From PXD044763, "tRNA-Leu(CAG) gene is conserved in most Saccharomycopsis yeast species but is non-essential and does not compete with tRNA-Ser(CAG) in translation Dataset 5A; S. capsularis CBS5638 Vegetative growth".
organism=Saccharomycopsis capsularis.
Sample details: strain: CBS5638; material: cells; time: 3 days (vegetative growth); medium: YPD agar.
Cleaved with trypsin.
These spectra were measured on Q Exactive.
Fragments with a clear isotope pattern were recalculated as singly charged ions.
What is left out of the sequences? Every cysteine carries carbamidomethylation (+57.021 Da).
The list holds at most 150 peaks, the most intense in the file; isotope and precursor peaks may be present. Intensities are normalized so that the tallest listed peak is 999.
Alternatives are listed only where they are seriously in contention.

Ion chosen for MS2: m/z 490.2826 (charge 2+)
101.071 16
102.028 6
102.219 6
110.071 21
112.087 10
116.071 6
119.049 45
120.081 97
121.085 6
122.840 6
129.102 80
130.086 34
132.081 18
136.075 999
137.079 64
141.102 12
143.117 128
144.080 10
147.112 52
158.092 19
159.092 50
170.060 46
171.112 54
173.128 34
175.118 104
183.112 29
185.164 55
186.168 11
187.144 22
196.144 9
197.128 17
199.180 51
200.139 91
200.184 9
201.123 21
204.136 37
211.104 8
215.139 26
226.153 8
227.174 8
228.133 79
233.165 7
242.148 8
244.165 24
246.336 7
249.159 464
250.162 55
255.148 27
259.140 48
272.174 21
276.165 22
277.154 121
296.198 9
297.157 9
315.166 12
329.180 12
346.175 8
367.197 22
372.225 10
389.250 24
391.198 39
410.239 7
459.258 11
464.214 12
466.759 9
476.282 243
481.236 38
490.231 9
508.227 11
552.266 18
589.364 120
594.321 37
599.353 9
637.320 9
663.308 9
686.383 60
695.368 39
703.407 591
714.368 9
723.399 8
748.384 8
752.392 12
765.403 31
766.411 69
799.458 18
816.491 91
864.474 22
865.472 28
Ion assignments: y1 175.12; y2 276.17; y3 389.25; y4 476.28; y5 589.36; y6 703.41; y7 816.49; b2 277.15; b3 391.20; y1-NH3 158.09; y3-NH3 372.23; y4-NH3 459.26; y7-NH3 799.46; b2-H2O 259.14; b6-H2O 686.38; a2 249.16; int IS-CO 173.13; int IS-H2O 183.11; int LT-CO 187.14; int LT-H2O 197.13; int LN-CO 200.14; int IS 201.12; int LT 215.14; int LN 228.13; int NIS-H2O 297.16; int NIS 315.17; R-NH3 immonium 112.09; Y immonium 136.08; Y immonium isotope 137.08; a2 isotope 250.16
Suggested sequence: YLNISLTR (prob. 99%)
Modified residues: none
Chemical formula: C44H74N12O13
Share of listed intensity explained: 71%
Backbone bonds with an ion: 7 of 7
From protein: CTP synthase (DASC09_051670, A0AAV5QSI7)